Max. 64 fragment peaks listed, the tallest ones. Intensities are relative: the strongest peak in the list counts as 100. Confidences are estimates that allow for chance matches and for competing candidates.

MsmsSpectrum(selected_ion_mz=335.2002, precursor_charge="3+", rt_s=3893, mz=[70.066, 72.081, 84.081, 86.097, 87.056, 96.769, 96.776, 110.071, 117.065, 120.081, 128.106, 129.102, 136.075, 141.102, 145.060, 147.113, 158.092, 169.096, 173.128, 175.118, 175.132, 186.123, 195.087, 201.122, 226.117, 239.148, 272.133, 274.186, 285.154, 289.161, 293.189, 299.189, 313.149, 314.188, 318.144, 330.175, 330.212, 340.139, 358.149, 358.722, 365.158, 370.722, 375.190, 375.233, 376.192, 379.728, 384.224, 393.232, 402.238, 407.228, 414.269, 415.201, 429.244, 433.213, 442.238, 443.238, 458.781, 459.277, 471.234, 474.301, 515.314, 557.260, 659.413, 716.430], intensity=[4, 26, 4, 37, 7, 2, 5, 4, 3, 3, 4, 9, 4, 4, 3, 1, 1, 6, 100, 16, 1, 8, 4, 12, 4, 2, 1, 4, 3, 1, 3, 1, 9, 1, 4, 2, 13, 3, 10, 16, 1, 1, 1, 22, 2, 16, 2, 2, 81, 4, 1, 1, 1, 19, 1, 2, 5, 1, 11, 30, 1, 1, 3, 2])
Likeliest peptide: SLSGK[Carbamidomethyl]VTVR (very likely, 90%)
PTMs: carbamidomethylation on K5 | Molecular formula: C42H78N14O14 | Precursor mass error: -3.4 ppm | Neutral mass: 1002.579 Da | Order not fixed by the main ion series: none
Annotation: Imm-V = 72.081; Imm-L/I = 86.097; int SG-CO = 117.065; int SG = 145.060; y1-NH3 = 158.092; a2 = 173.128; y1 = 175.118; b2 = 201.122; y2 = 274.186; int SGK[Carbamidomethyl] = 330.175; y5^2 = 330.212; y6^2 = 358.722; y3 = 375.233; y7-H2O^2 = 393.232; y7^2 = 402.238; int SGK[Carbamidomethyl]V = 429.244; y8^2 = 458.781; y4 = 474.301; y5 = 659.413; y6 = 716.430

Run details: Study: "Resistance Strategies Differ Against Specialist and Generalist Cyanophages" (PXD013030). Sample details: organism: Synechococcus; treatment: cyanophage infection. Digestion was done with trypsin. Precursors were fragmented using HCD; instrument: Q Exactive.